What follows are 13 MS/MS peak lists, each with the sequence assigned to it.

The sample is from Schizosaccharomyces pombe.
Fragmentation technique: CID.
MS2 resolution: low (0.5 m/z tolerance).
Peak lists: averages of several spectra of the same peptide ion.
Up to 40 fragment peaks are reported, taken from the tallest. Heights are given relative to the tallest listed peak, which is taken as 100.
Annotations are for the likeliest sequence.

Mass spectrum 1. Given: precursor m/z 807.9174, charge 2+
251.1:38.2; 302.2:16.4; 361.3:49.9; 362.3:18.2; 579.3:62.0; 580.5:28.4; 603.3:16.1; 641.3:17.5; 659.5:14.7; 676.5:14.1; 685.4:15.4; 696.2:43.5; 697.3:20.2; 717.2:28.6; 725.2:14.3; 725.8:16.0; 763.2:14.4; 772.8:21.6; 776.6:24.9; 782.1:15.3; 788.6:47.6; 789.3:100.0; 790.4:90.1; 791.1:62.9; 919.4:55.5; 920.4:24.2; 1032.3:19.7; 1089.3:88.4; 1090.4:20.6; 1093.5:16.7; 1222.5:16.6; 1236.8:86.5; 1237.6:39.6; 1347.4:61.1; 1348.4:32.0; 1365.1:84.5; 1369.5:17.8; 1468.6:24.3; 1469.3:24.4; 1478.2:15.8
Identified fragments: 251.1: b2, 361.3: b3-H2O, 685.4: b12++, 696.2: b6, 697.3: b6 13C, 919.4: y8, 920.4: y8 13C, 1032.3: y9, 1089.3: y10, 1090.4: y10 13C, 1093.5: b10, 1222.5: b11, 1236.8: y11, 1369.5: b12, 1468.6: b13
Proposed peptide: HLQFGINGPEEFVK - 0.99
Source protein: DNA-directed RNA polymerase III subunit rpc1 (rpc1, O94666)
Species: Schizosaccharomyces pombe

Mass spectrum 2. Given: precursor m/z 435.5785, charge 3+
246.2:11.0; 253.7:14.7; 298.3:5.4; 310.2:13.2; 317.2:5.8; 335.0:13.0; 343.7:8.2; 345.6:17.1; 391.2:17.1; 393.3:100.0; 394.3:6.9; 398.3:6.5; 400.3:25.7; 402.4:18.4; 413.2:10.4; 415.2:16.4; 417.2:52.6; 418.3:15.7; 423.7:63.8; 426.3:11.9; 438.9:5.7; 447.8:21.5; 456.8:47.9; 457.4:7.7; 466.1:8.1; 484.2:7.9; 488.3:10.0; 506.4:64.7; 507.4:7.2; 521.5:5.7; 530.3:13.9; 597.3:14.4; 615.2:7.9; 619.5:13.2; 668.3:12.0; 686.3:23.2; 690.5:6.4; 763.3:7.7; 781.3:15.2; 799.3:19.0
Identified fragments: 246.2: y2, 253.7: y4++, 343.7: b7++, 393.3: y3, 394.3: y3 13C, 400.3: b8++, 402.4: y7++, 413.2: b4-H2O, 447.8: b9-H2O++, 456.8: b9++, 484.2: b5-H2O, 488.3: y4-H2O or y9++, 506.4: y4, 507.4: y4 13C, 521.5: b10-H2O++, 530.3: b10++, 597.3: b6-H2O, 615.2: b6, 619.5: y5, 686.3: b7, 690.5: y6
Proposed peptide: EAETAIALIFAR - 0.99
Source protein: Elongation factor 1-gamma (tef3, P40921)
Species: Schizosaccharomyces pombe

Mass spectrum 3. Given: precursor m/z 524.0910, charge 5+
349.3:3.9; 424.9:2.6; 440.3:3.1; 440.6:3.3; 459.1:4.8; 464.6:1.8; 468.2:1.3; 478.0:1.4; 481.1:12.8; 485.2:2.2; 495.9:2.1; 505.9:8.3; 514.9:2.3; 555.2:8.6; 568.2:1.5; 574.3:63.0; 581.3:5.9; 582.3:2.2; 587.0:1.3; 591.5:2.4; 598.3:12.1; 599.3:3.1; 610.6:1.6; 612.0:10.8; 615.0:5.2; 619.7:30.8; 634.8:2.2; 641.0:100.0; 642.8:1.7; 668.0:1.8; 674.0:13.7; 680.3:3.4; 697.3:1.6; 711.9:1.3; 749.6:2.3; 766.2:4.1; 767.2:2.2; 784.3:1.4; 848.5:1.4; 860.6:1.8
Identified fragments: 424.9: y8++, 485.2: b5, 555.2: y16+++, 574.3: y17+++, 581.3: b6-NH3, 582.3: b6-NH3 13C, 598.3: b6, 599.3: b6 13C, 612.0: y18+++, 641.0: y19+++, 674.0: y20+++, 680.3: b7-NH3
Proposed peptide: AAIDNLVSIGASLAHVHVPGHEPIAK - 0.90
Source protein: Dihydroxyacetone kinase 1 (dak1, O13902)
Species: Schizosaccharomyces pombe

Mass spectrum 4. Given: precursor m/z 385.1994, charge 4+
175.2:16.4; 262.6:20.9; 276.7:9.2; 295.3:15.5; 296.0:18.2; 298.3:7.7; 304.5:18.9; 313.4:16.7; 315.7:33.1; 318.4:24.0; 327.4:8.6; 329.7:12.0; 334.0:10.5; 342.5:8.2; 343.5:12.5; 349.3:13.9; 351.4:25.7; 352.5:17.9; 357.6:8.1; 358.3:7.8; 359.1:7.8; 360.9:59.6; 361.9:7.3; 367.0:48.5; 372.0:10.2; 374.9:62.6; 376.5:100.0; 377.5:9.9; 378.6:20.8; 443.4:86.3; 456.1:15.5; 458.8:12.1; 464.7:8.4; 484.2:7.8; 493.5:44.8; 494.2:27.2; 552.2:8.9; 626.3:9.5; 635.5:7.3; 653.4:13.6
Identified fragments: 327.4: b6++, 349.3: y3, 351.4: y7++, 374.9: b7-H2O++, 443.4: y9++, 493.5: y5, 494.2: y10++, 552.2: b11++, 635.5: b6-H2O, 653.4: b6
Proposed peptide: GPHLFTIAAHGSSDK - 0.99
Source protein: Probable proteasome subunit beta type-2 (pup1, Q09841)
Species: Schizosaccharomyces pombe

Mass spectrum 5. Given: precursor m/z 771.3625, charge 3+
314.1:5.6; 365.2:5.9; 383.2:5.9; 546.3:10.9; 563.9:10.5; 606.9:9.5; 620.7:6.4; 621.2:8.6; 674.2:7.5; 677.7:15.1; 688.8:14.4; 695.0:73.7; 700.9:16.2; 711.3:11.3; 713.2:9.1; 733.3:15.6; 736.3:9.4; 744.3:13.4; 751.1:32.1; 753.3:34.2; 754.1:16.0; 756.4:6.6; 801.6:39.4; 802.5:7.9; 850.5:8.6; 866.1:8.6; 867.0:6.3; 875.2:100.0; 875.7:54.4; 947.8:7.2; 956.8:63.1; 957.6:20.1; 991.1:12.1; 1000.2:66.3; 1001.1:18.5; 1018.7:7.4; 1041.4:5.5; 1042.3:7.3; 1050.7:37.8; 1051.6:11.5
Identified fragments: 314.1: b3, 383.2: b4-H2O, 563.9: y9++, 621.2: y10++, 677.7: y11++, 700.9: y17+++, 711.3: b6, 713.2: y6, 733.3: y18+++, 751.1: y12++, 801.6: y13++, 850.5: y7, 875.2: y14++, 956.8: y15++, 991.1: y16-H2O++, 1000.2: y16++, 1041.4: y17-H2O++, 1050.7: y17++
Proposed peptide: DPTSYFTFLNYLHSHGQER - 0.99
Source protein: L-ornithine N(5)-monooxygenase (sib2, Q9P7T0)
Species: Schizosaccharomyces pombe

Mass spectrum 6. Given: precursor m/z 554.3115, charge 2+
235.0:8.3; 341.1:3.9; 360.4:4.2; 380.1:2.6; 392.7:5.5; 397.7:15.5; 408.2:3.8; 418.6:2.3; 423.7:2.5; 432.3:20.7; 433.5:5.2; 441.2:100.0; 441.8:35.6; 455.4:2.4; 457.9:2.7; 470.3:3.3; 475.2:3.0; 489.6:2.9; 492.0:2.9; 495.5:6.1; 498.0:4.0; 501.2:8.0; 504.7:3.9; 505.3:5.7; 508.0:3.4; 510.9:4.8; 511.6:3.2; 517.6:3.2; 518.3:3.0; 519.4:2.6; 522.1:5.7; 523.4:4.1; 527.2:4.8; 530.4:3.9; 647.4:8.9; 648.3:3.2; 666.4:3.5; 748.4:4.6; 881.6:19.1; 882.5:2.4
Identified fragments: 360.4: y3, 432.3: y8-H2O++, 441.2: y8++, 475.2: y4, 647.4: y6, 648.3: y6 13C, 748.4: b7, 881.6: y8, 882.5: y8 13C
Proposed peptide: IIPHATDVNK - 0.99
Source protein: L-2-aminoadipate reductase (lys1, P40976)
Species: Schizosaccharomyces pombe

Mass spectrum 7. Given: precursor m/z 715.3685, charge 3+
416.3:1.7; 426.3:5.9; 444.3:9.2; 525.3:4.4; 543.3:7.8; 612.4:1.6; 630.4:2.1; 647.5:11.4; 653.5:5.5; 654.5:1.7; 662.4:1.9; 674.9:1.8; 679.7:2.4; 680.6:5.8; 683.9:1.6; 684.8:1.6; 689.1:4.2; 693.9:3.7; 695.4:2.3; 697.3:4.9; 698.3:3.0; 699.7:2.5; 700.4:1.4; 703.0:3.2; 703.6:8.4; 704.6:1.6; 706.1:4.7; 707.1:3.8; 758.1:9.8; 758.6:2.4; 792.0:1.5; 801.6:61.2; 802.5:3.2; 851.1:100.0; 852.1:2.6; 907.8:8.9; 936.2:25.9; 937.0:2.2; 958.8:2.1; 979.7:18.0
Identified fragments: 444.3: b5, 525.3: b6-H2O, 543.3: b6, 647.5: y18-H2O+++, 758.1: y13++, 801.6: y14++, 851.1: y15++, 907.8: y16++, 936.2: y17++, 979.7: y18++
Proposed peptide: DASGLVSPGTIFTTDYFKPK - 0.90
Source protein: Large ribosomal subunit protein uL3m (mrpl9, Q9P6P6)
Species: Schizosaccharomyces pombe

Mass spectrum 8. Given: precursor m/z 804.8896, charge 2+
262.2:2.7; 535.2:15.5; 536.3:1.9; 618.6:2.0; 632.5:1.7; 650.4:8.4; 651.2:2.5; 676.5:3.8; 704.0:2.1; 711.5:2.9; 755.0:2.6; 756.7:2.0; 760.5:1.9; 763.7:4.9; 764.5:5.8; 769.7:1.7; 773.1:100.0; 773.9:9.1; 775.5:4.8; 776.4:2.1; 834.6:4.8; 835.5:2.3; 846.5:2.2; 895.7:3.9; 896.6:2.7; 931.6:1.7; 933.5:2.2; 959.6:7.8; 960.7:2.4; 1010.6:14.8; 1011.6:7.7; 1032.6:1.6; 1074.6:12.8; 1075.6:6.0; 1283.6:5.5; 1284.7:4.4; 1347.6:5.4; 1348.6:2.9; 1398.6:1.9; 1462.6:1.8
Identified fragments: 262.2: y2, 535.2: y5, 536.3: y5 13C, 650.4: y6, 676.5: b6, 704.0: y13++, 775.5: b7, 776.4: b7 13C, 834.6: y8, 835.5: y8 13C, 846.5: b8, 933.5: y9, 959.6: b9, 960.7: b9 13C, 1074.6: b10, 1075.6: b10 13C, 1347.6: b13, 1348.6: b13 13C
Proposed peptide: AMAM(ox)RVVAIDTGDDK - 0.85 or AM(ox)AMRVVAIDTGDDK - 0.10
These differ only in where the modification sits.
Source protein: Alcohol dehydrogenase (adh1, P00332)
Species: Schizosaccharomyces pombe

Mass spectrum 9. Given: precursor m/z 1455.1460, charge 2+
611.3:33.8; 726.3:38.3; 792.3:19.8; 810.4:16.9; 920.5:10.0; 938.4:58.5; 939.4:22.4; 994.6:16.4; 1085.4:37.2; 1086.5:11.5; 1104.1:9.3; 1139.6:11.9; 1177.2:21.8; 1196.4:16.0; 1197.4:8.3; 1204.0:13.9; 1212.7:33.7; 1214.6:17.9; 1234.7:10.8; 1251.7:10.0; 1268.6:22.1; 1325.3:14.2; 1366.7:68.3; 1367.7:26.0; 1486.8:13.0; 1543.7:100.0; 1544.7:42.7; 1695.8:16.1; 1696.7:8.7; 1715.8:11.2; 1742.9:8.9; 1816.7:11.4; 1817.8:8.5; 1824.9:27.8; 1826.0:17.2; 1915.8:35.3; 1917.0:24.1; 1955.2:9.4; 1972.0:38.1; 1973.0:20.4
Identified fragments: 611.3: y5, 726.3: y6, 920.5: y8-H2O, 938.4: y8, 939.4: y8 13C, 994.6: b9, 1085.4: y9, 1086.5: y9 13C, 1177.2: y21++, 1212.7: y22++, 1214.6: y10, 1234.7: b12-NH3, 1251.7: b12, 1366.7: b13, 1367.7: b13 13C, 1543.7: y13, 1544.7: y13 13C, 1695.8: b16, 1696.7: b16 13C, 1715.8: y15, 1816.7: y16, 1817.8: y16 13C, 1824.9: b17, 1826.0: b17 13C, 1915.8: y17, 1917.0: y17 13C, 1972.0: b18, 1973.0: b18 13C
Proposed peptide: DQIEAPKPDVTGDSLEEFPDDYEGDK - 0.90
Source protein: 40 kDa peptidyl-prolyl cis-trans isomerase (wis2, Q11004)
Species: Schizosaccharomyces pombe

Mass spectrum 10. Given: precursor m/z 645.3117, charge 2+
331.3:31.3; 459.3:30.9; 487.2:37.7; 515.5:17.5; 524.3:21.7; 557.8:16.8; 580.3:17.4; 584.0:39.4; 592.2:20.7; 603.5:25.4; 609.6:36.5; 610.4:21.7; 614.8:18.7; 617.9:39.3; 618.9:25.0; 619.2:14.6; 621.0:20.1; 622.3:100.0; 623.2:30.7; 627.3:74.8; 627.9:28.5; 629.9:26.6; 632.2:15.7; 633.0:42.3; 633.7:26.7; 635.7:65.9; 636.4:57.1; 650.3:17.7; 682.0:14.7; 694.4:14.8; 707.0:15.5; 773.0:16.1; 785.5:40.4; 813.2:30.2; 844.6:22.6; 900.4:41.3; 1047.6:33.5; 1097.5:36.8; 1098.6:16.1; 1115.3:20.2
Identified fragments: 331.3: y3, 459.3: y4, 487.2: b4-H2O, 515.5: y8-H2O++, 524.3: y8++, 622.3: y5, 623.2: y5 13C, 636.4: precursor-H2O++, 650.3: b5-H2O, 785.5: y6, 900.4: y7, 1047.6: y8, 1097.5: b9-H2O
Proposed peptide: ELFDYYQGVR - 0.99
Source protein: AMSH-like protease sst2 (sst2, Q9P371)
Species: Schizosaccharomyces pombe

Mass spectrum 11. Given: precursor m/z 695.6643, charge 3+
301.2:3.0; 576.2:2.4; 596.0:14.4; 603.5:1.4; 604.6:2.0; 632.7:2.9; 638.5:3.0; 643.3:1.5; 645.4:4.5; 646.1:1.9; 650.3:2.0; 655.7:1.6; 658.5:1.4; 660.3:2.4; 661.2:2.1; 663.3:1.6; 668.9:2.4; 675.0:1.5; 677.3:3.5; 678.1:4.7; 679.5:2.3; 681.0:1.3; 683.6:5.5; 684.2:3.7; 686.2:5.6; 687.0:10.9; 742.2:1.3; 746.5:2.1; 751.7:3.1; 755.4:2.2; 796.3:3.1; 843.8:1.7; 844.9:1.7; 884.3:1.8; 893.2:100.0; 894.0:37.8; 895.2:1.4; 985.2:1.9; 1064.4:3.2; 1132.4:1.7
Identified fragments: 301.2: b3, 576.2: y6, 596.0: y11++, 638.5: y17+++, 645.4: y12++, 746.5: b13-H2O++, 751.7: y14++, 755.4: b13++, 796.3: b7, 893.2: y16++
Proposed peptide: DGQPWLVVAEHNYGEGSAR - 0.90
Source protein: Aconitase-ribosomal protein bL21m fusion protein (aco2, Q9P7D4)
Species: Schizosaccharomyces pombe

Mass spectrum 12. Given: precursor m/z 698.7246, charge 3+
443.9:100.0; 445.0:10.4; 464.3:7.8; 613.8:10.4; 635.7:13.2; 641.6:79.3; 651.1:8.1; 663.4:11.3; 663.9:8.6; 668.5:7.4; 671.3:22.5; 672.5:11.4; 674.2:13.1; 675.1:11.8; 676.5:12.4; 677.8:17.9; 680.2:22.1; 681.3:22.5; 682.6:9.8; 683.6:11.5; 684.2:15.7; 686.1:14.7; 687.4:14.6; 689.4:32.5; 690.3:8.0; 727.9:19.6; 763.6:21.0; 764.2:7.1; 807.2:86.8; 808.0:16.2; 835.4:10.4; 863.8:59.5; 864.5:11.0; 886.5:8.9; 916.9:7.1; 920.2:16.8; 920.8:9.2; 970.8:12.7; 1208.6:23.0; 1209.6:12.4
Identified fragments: 443.9: y7++, 464.3: b5-H2O, 613.8: y10++ or y16+++, 641.6: y17-H2O+++, 671.3: y11++, 727.9: y12++, 763.6: y13++, 807.2: y14++, 863.8: y15++, 886.5: y7, 920.2: y16++, 970.8: y17++, 1208.6: b12, 1209.6: b12 13C
Proposed peptide: GPTLLSALDQLVPPEKPYR - 0.99
Source protein: Elongation factor 1 alpha-like protein (hbs1, O74774)
Species: Schizosaccharomyces pombe

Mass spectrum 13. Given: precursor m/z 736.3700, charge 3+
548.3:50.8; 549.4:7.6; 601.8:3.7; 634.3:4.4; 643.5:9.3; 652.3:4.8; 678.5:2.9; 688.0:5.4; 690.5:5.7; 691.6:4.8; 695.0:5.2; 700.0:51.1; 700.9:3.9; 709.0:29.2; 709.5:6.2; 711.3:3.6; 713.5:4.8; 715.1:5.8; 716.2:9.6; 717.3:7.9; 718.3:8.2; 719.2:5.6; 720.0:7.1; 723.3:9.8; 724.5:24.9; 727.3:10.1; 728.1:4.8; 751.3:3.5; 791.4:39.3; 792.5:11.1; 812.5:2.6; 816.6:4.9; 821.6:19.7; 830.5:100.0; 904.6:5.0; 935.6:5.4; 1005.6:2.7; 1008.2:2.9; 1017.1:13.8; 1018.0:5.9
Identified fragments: 548.3: y4, 549.4: y4 13C, 601.8: b10++, 643.5: b11-H2O++, 652.3: b11++, 690.5: b6, 700.0: b12-H2O++ or y11-H2O++, 709.0: y11++ or b12++, 791.4: y6 or b7, 821.6: b14-H2O++, 830.5: b14++, 904.6: y7, 935.6: b16++, 1005.6: y8, 1017.1: b17++
Proposed peptide: HNVPLETM(ox)YTTIGWPLYR - 0.90
Source protein: Eukaryotic translation initiation factor 2 subunit alpha (tif211, P56286)
Species: Schizosaccharomyces pombe